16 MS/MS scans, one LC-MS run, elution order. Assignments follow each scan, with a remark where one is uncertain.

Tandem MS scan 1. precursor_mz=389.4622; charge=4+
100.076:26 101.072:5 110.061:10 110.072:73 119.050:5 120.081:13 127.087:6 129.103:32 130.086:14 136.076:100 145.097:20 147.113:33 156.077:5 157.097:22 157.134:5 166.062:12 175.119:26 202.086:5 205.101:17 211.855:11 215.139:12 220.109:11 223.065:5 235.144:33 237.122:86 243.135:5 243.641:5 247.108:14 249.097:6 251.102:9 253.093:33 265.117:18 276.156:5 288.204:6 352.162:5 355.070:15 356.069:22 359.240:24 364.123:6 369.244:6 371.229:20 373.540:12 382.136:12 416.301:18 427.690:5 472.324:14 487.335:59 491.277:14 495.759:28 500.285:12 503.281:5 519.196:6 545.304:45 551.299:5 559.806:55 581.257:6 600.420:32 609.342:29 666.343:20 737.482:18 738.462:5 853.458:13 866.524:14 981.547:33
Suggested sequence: ATYVHDEHLAIRK picked at isotope +2
Confidence: confident
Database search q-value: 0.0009
Ions assigned:
136.076 Y immonium
237.122 int. TY-28
110.072 H immonium
487.335 y4
559.806 y9^2
147.113 y1
253.093 int. HD
981.547 y8
129.103 y1-18
600.420 y5
609.342 y10^2
145.097 a2
265.117 int. TY
737.482 y6
416.301 y3
247.108 int. TY-18
130.086 y1-17
866.524 y7
491.277 y8^2
373.540 y9^3
382.136 int. HDE
519.196 int. HDEH
364.123 int. HDE-18
369.244 y6^2
352.162 int. VHD
551.299 y9-17^2

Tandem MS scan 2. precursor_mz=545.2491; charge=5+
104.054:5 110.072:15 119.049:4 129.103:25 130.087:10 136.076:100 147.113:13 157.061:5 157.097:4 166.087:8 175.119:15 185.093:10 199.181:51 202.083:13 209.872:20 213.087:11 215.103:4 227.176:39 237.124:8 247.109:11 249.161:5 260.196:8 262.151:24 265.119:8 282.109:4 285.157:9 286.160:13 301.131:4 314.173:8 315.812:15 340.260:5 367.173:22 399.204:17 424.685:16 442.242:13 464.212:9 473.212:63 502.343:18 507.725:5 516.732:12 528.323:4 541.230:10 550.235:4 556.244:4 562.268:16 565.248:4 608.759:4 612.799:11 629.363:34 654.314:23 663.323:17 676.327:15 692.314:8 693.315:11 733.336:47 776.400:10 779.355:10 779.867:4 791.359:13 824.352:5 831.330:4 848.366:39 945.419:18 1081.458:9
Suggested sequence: ILIYHTHGC[Carbamidomethyl]ETYSNSPDGNYHSR picked at isotope +1
Confidence: confident
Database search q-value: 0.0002
Ions assigned:
136.076 Y immonium
473.212 y8^2
199.181 a2
733.336 y6
848.366 y7
227.176 b2
262.151 y2
654.314 b11-18^2
367.173 y6^2
945.419 y8
399.204 y3
663.323 b11^2
562.268 y4
424.685 y7^2
676.327 y5
175.119 y1
315.812 y8^3
110.072 H immonium
202.083 int. SN
516.732 y9^2
213.087 int. PD
247.109 int. TY-18
612.799 b10^2
185.093 int. SP
779.355 b13-18^2
464.212 y8-18^2
237.124 int. TY-28
265.119 int. TY
507.725 y9-18^2
340.260 b3
157.097 int. SP-28
831.330 y7-17
608.759 y11-17^2
301.131 int. YH

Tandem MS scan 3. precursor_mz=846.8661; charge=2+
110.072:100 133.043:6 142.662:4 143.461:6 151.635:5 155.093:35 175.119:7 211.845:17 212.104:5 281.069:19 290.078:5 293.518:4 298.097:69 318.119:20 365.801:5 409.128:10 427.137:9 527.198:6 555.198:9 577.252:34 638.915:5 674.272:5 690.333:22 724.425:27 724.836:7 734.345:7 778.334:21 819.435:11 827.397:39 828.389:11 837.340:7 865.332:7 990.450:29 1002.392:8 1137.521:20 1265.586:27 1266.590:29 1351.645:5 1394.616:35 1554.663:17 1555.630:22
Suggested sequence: HC[Carbamidomethyl]EGAFYHLGC[Carbamidomethyl]ANR picked at isotope +1
Confidence: confident
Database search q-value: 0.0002
Ions assigned:
110.072 H immonium
298.097 b2
827.397 y7
1394.616 y12
577.252 y5
1266.590 y11 13C
990.450 y8
1265.586 y11
690.333 y6
1137.521 y9
1554.663 y13
409.128 b3-18
555.198 b5
427.137 b3
1002.392 b8
175.119 y1
865.332 b7
837.340 a7
133.043 C(cam) immonium
290.078 int. C[Carbamidomethyl]E

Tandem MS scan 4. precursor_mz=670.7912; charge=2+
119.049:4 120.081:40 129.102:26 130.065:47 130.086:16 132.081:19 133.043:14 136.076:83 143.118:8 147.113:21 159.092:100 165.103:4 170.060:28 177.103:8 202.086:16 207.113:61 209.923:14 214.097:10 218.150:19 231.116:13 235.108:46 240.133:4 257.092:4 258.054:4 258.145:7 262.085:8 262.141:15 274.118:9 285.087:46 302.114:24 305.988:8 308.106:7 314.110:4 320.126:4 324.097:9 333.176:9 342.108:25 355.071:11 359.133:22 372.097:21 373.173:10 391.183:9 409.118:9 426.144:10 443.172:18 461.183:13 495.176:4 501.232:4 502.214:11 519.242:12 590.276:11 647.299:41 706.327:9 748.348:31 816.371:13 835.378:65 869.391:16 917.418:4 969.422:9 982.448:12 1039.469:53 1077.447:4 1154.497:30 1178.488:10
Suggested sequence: WDGFSTGAQEDK
Confidence: likely
Ions assigned:
159.092 W immonium
835.378 y8
207.113 int. FS-28
1039.469 y10
235.108 int. FS
647.299 y6
120.081 F immonium
748.348 y7
1154.497 y11
129.102 y1-18
302.114 b2
359.133 b3
147.113 y1
130.086 y1-17
262.141 y2
519.242 y4
982.448 y9
502.214 y4-17
590.276 y5
373.173 y3-18
391.183 y3
274.118 a2
320.126 int. DGF
501.232 y4-18

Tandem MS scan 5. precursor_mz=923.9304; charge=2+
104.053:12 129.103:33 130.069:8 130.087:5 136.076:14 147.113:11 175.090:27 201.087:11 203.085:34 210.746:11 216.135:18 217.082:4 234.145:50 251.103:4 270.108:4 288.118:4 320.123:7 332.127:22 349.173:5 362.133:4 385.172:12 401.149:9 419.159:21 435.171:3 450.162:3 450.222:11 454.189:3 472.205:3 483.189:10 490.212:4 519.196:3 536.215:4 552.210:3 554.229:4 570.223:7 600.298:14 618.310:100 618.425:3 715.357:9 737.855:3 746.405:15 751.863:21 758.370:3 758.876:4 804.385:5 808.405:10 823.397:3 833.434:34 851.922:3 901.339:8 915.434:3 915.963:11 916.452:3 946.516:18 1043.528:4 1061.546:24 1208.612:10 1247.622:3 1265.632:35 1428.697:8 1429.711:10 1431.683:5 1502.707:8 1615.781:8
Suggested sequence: MAESYGFDISKPATN[Deamidated]SK
Confidence: confident
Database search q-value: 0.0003
Ions assigned:
618.310 y6
234.145 y2
1265.632 y12
203.085 b2
833.434 y8
129.103 y1-18
175.090 a2
1061.546 y10
332.127 b3
419.159 b4
946.516 y9
216.135 y2-18
746.405 y7
136.076 Y immonium
600.298 y6-18
385.172 int. PATN[Deamidated]
104.053 M immonium
147.113 y1
450.222 y4
201.087 int. AE
483.189 int. YGFD
1208.612 y11
1429.711 y13 13C
401.149 b4-18
901.339 b8
1428.697 y13
320.123 int. GFD
349.173 y3
130.087 y1-17
270.108 int. AES-18
1043.528 y10-18
251.103 int. SY
758.876 y14^2 13C
217.082 int. ES
288.118 int. AES
472.205 int. PATN[Deamidated]S
758.370 y14^2
1247.622 y12-18

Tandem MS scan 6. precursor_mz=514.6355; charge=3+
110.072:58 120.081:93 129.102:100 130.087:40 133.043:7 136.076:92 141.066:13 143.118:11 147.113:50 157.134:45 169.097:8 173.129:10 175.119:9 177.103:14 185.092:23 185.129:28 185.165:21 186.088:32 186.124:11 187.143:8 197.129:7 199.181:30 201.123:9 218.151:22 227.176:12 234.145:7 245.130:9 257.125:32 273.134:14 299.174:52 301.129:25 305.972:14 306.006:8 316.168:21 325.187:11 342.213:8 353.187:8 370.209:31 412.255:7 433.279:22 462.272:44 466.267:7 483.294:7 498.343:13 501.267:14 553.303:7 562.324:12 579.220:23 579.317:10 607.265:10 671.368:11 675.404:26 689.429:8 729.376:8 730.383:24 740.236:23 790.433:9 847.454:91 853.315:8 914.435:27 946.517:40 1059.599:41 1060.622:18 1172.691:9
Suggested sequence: IANAILVGDIEK[Carbamidomethyl]TK
Confidence: likely
Ions assigned:
129.102 y1-18
847.454 y7
299.174 b3
147.113 y1
157.134 a2
1059.599 y9
130.087 y1-17
946.517 y8
257.125 int. ANA
370.209 b4
185.129 b2
675.404 y5
433.279 y3
562.324 y4
1172.691 y10
790.433 y6
342.213 a4
353.187 b4-17
412.255 int. NAIL
483.294 b5
466.267 b5-17

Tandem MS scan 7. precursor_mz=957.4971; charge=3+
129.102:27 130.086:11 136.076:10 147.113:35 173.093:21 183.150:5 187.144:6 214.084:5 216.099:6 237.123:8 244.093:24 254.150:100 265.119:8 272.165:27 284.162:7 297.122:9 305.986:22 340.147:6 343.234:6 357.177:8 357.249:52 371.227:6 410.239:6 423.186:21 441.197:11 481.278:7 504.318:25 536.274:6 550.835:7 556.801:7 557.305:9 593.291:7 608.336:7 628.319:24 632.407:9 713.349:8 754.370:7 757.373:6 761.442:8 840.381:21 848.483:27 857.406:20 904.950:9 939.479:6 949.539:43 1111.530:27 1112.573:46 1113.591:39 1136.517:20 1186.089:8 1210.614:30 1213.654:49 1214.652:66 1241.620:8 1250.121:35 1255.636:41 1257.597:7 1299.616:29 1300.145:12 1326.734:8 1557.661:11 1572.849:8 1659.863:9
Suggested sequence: ATVVGAGSHTTEVSGSTITYTSEKFPLK picked at isotope +2
Confidence: confident
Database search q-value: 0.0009
Ions assigned:
254.150 b3-18
1214.652 y10 13C
357.249 y3
1213.654 y10
949.539 y8
147.113 y1
1210.614 b13
1111.530 b12
848.483 y7
129.102 y1-18
272.165 b3
504.318 y4
173.093 b2
130.086 y1-17
136.076 Y immonium
557.305 y9^2 13C
632.407 y5
1326.734 y11
265.119 int. TY
237.123 int. TY-28
761.442 y6
481.278 b6-18
556.801 y9^2
216.099 int. AGS
371.227 b4
343.234 a4
410.239 b5-18

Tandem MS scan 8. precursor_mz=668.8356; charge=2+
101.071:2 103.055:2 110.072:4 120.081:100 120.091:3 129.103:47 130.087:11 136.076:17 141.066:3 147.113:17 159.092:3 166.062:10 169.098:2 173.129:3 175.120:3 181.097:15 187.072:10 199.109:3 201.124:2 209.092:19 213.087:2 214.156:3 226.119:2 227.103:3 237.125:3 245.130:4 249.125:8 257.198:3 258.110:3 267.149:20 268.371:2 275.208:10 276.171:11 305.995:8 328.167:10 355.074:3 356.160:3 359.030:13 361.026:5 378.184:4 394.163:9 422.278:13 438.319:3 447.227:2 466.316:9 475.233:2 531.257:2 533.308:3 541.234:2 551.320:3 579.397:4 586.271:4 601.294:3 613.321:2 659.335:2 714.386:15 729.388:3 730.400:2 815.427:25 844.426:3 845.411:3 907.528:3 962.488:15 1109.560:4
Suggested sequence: EPFFTYEFKK picked at isotope +1
Confidence: confident
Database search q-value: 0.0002
Ions assigned:
120.081 F immonium
129.103 y1-18
815.427 y6
209.092 b2-18
147.113 y1
136.076 Y immonium
714.386 y5
422.278 y3
130.087 y1-17
276.171 int. FK
275.208 y2
394.163 int. TYE
249.125 int. FT
1109.560 y8
586.271 b9-18^2
245.130 int. PF
257.198 y2-18
551.320 y4
533.308 y4-18
356.160 b3-18
199.109 a2
227.103 b2
659.335 precursor-18^2
541.234 int. FTYE

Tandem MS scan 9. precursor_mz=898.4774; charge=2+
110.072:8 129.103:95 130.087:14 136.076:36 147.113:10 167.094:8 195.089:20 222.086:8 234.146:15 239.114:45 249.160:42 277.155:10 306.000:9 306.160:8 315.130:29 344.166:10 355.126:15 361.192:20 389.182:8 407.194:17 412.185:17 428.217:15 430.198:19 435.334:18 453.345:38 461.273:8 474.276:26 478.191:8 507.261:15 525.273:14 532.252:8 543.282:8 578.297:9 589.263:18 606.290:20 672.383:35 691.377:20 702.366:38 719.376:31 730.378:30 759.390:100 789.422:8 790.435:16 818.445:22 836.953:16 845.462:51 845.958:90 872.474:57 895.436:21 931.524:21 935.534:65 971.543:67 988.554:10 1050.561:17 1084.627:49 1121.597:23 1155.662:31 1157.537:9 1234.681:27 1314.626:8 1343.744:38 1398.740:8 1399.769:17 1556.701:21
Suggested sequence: SGTTTIIADPHELVNVK picked at isotope +1
Confidence: probable
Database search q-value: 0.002
Ions assigned:
129.103 y1-18
845.958 y16-17^2
935.534 y8
845.462 y16-18^2
1234.681 y11
1121.597 y10
430.198 b5-18
1050.561 y9
130.087 y1-17
147.113 y1
543.282 b6-18
110.072 H immonium

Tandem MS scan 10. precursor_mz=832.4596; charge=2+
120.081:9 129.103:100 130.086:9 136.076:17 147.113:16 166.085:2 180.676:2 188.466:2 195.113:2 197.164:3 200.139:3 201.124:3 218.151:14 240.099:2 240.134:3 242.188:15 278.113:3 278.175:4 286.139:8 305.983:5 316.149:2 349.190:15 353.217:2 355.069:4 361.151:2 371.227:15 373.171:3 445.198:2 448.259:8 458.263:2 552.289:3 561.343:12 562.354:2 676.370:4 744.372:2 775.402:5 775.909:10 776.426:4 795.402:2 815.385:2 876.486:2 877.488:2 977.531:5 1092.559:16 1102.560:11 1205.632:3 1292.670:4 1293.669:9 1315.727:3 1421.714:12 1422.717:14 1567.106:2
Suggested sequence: IKESLDTSIDIVMAK picked at isotope +1
Confidence: probable
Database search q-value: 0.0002
Ions assigned:
129.103 y1-18
147.113 y1
1092.559 y10
371.227 b3
242.188 b2
349.190 y3
1422.717 y13 13C
218.151 y2
1421.714 y13
561.343 y5
1102.560 b10
775.909 y14^2 13C
130.086 y1-17
1293.669 y12 13C
448.259 y4
977.531 y9
775.402 y14^2
1292.670 y12
676.370 y6
1205.632 y11
200.139 y2-18
201.124 y2-17
877.488 y8 13C
876.486 y8
316.149 int. SLD
458.263 b4
353.217 b3-18

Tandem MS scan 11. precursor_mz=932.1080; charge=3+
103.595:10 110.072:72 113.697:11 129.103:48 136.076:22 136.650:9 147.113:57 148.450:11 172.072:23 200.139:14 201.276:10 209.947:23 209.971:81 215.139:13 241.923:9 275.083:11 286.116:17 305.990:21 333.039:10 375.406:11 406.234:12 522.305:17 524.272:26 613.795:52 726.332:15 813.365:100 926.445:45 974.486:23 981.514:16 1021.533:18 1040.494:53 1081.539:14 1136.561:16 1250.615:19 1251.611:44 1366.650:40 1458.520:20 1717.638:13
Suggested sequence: GNNLDERPILDELNC[Carbamidomethyl]NISSDTFEK picked at isotope +1
Confidence: probable
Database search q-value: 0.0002
Ions assigned:
813.365 y7
147.113 y1
1040.494 y9
129.103 y1-18
926.445 y8
1366.650 b12
524.272 y4
172.072 b2
286.116 b3
726.332 y6

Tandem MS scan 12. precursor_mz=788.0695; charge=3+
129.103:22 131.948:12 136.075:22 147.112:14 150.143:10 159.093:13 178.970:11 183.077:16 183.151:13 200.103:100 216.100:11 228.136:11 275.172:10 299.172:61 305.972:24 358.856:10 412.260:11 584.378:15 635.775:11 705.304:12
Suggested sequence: AQVLIAPAMNTNM[Oxidation]YENPIVQK picked at isotope +1
Confidence: possible
Other possibilities: AQVLIAPAM[Oxidation]NTNMYENPIVQK picked at isotope +1 (unlikely)
Ions assigned under the best match:
200.103 b2
299.172 b3
129.103 y1-18
136.075 Y immonium
183.077 b2-17
584.378 y5
147.112 y1
412.260 b4
228.136 int. QV
216.100 int. NT
275.172 y2

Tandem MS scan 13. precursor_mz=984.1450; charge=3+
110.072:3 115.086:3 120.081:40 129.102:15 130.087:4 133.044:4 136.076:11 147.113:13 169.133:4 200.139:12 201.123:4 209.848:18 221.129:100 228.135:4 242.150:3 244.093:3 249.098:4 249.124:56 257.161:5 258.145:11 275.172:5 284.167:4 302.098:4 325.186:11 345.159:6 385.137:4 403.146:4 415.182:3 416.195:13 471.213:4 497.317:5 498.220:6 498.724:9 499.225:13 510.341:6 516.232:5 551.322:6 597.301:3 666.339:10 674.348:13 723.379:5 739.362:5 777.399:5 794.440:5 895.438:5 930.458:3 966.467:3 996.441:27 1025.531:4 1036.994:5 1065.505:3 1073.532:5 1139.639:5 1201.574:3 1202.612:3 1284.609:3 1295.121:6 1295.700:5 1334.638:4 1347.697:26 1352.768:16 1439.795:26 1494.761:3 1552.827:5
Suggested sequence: TFIN[Deamidated]GETLVDSYNFPNNEVKDYIQK picked at isotope +1
Confidence: probable
Ions assigned:
221.129 a2
249.124 b2
120.081 F immonium
1347.697 y11
129.102 y1-18
674.348 y11^2
147.113 y1
136.076 Y immonium
258.145 y2-17
666.339 y5
551.322 y4
275.172 y2
1036.994 y17^2
794.440 y6
257.161 y2-18
130.087 y1-17
302.098 int. N[Deamidated]GE
403.146 int. N[Deamidated]GET
1494.761 y12
244.093 int. NE
415.182 int. IN[Deamidated]GE
242.150 int. IQ

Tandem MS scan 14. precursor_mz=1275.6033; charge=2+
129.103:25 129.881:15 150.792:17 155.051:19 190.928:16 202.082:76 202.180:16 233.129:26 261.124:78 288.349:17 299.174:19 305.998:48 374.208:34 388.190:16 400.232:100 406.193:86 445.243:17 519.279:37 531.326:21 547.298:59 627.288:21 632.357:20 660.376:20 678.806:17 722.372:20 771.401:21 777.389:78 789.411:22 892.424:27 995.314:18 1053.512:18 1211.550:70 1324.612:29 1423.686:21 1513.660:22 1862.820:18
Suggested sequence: SNIPYLANYC[Carbamidomethyl]FNTVDTEFPQR picked at isotope +1
Confidence: likely
Other possibilities: SNIPYLAN[Deamidated]YC[Carbamidomethyl]FNTVDTEFPQR (unlikely)
Ions assigned under the best match:
400.232 y3
777.389 y6
202.082 b2
547.298 y4
374.208 int. IPY
892.424 y7
1513.660 y12
299.174 int. LAN
445.243 int. PYLA

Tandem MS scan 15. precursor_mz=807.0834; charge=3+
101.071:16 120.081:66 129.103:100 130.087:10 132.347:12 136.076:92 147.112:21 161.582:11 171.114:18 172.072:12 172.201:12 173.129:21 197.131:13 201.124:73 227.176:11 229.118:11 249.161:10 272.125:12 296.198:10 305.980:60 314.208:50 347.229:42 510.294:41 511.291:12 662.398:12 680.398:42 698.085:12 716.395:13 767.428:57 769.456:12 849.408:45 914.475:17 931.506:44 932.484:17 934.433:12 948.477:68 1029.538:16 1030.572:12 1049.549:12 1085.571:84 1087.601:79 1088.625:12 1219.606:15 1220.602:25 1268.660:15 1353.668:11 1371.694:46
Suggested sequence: IKGTYDGNVVGDLGNFSGLYSLK picked at isotope +2
Confidence: probable
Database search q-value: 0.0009
Ions assigned:
129.103 y1-18
136.076 Y immonium
1085.571 y10
201.124 int. SL
948.477 b9
120.081 F immonium
767.428 y7
1371.694 b14-18
849.408 b8
347.229 y3
680.398 y6
510.294 y4
1220.602 b12 13C
147.112 y1
173.129 int. SL-28
171.114 int. LG
1029.538 b10-18
1219.606 b12
272.125 int. VGD
172.072 int. GN
1353.668 y13-17
229.118 int. DL
130.087 y1-17

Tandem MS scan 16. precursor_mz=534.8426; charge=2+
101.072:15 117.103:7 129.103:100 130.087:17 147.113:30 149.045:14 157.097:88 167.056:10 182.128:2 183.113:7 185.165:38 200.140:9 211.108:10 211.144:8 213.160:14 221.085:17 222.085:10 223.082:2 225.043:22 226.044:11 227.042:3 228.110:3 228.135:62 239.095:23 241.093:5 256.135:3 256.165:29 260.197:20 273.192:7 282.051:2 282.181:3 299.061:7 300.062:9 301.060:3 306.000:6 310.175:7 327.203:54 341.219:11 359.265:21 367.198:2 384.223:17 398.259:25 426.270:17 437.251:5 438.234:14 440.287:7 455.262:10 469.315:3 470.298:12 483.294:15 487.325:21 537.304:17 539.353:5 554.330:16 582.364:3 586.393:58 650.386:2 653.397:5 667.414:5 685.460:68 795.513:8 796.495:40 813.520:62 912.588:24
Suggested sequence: [Carbamyl]-LVQVVQVIK
Confidence: probable
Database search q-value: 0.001
Ions assigned:
129.103 a1
157.097 b1
685.460 y6
228.135 int. VQ
813.520 y7
586.393 y5
327.203 int. VQV
796.495 y7-17
185.165 int. VI-28
147.113 y1
256.165 b2
912.588 y8
359.265 y3
487.325 y4
260.197 y2
130.087 y1-17
384.223 b3
426.270 int. VQVV
101.072 Q immonium
483.294 b4
213.160 int. VI
470.298 y4-17
341.219 int. QVI
455.262 int. QVVQ
200.140 int. VQ-28
440.287 int. VQVI
469.315 y4-18
582.364 b5
367.198 b3-17

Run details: The sample was obtained from Clostridioides difficile 630. The study characterises CotL, a spore coat protein of Clostridioides difficile needed for assembly of the spore coat and exosporium. Shotgun proteomics of purified spores was used to identify spore proteins. Only one run, from strain 630 spores, is deposited here. Recorded for this sample: strain: 630; material: spores; extract: total spore proteins, urea 8 M. The proteins were cleaved with trypsin. Setup: Q Exactive HF, HCD.